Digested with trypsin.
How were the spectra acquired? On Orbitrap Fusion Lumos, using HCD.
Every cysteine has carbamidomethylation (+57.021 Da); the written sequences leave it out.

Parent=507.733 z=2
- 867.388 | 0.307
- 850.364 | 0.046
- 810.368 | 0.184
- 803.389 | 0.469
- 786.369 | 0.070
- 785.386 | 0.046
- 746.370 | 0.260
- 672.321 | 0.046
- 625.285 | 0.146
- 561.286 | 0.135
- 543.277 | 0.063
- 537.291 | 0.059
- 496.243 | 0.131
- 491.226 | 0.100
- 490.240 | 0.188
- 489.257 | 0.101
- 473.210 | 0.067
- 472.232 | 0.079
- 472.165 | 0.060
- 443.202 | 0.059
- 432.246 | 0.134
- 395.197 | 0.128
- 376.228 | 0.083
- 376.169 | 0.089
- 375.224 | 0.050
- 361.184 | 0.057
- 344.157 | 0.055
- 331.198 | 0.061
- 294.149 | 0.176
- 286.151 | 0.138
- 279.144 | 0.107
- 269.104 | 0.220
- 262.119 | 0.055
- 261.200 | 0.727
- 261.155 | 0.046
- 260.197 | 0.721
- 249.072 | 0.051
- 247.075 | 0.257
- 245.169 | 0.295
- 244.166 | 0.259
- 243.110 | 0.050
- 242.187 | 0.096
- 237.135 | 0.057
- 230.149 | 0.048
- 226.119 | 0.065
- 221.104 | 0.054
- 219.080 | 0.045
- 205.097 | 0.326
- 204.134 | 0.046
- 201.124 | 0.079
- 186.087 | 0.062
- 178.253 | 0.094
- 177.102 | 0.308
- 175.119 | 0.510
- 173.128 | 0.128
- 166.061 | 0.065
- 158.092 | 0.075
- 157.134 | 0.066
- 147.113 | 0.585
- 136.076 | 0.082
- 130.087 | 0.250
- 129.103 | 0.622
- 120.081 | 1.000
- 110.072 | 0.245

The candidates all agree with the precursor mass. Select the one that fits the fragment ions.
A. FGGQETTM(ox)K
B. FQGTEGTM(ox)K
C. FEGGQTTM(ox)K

A

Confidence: 99%
Fragment annotation:
Imm-F 120.081
y1-H2O 129.103
y1 147.113
y8-CH4SO 803.389
b2 205.097
a2 177.102
y8 867.388
y7-CH4SO 746.370
y1-NH3 130.087
y7 810.368
y2 294.149
y5 625.285
y5-CH4SO 561.286
y4-CH4SO 432.246
y4 496.243
y3 395.197
y3-CH4SO 331.198
b3 262.119
int. GGQ 243.110
y2-CH4SO 230.149
y8-NH3 850.364